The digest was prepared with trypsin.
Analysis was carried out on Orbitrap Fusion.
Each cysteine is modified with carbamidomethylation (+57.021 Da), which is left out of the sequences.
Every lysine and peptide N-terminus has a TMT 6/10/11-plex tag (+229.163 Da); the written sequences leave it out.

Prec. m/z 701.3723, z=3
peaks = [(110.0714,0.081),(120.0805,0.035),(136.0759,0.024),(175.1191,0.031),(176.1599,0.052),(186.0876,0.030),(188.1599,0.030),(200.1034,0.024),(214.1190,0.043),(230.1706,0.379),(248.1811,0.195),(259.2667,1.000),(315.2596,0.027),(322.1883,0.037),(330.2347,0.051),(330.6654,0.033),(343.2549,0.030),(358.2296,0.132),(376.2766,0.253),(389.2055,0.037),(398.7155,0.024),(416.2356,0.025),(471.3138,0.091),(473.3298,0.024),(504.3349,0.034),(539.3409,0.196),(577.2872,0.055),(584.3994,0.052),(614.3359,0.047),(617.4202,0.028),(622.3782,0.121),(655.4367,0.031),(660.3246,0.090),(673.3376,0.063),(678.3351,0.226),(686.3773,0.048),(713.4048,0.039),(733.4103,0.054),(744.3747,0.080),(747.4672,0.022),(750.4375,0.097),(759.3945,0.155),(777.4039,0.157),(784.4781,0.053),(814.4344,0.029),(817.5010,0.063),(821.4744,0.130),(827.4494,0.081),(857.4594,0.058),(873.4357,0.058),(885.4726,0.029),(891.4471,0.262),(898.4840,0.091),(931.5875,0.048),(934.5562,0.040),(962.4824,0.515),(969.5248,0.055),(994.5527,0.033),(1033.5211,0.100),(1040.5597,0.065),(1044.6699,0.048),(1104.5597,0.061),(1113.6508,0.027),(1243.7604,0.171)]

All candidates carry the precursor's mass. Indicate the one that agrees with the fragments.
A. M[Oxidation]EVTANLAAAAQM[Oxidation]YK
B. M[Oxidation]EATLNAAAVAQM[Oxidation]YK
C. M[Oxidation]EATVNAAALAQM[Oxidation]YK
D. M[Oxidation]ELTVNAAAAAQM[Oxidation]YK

Best fit: C
Ion types: b and y; matched: 7 for A, 7 for B, 12 for C and 5 for D.

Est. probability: 99%
Matched peaks: 962.4824 (b7+), 230.1706 (tag ion), 891.4471 (b6+), 376.2766 (y1+), 678.3351 (b4+), 539.3409 (y2+), 777.4039 (b5+), 759.3945 (b5-H2O+), 821.4744 (y5-CH4SO+), 622.3782 (y3-CH4SO+), 1033.5211 (b8+), 750.4375 (y4-CH4SO+), 898.4840 (b7-CH4SO+), 660.3246 (b4-H2O+), 827.4494 (b6-CH4SO+), 1040.5597 (b9-CH4SO+), 1104.5597 (b9+), 873.4357 (b6-H2O+), 577.2872 (b3+), 969.5248 (b8-CH4SO+), 686.3773 (y3+), 614.3359 (b4-CH4SO+), 214.1190 (internal-AAA), 934.5562 (y6-CH4SO+), 713.4048 (b5-CH4SO+), 885.4726 (y5+), 814.4344 (y4+), 136.0759 (immonium Y)